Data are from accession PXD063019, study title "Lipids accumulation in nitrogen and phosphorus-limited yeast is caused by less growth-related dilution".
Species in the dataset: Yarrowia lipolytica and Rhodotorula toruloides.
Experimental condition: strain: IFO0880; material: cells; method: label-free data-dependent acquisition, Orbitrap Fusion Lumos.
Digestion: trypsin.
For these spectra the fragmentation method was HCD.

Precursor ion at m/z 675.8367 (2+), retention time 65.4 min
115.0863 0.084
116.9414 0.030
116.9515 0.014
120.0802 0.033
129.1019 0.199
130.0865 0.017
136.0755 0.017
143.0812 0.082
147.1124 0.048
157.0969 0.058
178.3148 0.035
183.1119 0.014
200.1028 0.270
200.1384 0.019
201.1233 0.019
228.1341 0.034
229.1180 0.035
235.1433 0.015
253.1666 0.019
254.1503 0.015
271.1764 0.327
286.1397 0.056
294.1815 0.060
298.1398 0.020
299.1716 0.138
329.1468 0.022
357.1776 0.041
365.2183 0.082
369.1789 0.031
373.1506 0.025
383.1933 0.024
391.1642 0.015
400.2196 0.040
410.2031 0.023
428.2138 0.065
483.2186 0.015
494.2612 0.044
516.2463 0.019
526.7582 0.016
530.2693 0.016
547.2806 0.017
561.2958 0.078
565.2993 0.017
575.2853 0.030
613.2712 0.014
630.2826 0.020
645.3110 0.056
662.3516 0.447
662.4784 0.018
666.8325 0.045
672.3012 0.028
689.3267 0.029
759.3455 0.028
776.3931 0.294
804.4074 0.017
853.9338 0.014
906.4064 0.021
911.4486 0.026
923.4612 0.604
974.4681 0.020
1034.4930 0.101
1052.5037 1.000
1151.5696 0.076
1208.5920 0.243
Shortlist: {"AAGVEFNPAEAFK": "99%"}
Modifications: none
Calculated monoisotopic mass: 1349.6616 Da
Error: -2.0 ppm
Explained intensity: 89%
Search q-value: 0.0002
Observed mass: 1349.659 Da
Order not fixed by the main ion series: none
Interpreted peaks: 115.0863 a2 | 120.0802 immonium F | 129.1019 y1-18 | 130.0865 y1-17 | 143.0812 b2 | 147.1124 y1 | 157.0969 int(GV) | 200.1028 b3 | 201.1233 int(VE-28) | 228.1341 int(AGV) | 229.1180 int(VE) | 271.1764 a4 | 286.1397 int(GVE) | 294.1815 y2 | 298.1398 int(PAE) | 299.1716 b4 | 357.1776 int(AGVE) | 365.2183 y3 | 369.1789 int(PAEA) | 373.1506 int(EFN-18) | 391.1642 int(EFN) | 400.2196 a5 | 410.2031 b5-18 | 428.2138 b5 | 494.2612 y4 | 516.2463 int(PAEAF) | 526.7582 y9^2 | 565.2993 y5 | 575.2853 b6 | 662.3516 y6 | 666.8325 precursor-18^2 | 672.3012 b7-17 | 689.3267 b7 | 776.3931 y7 | 923.4612 y8 | 1034.4930 y9-18 | 1052.5037 y9 | 1151.5696 y10 | 1208.5920 y11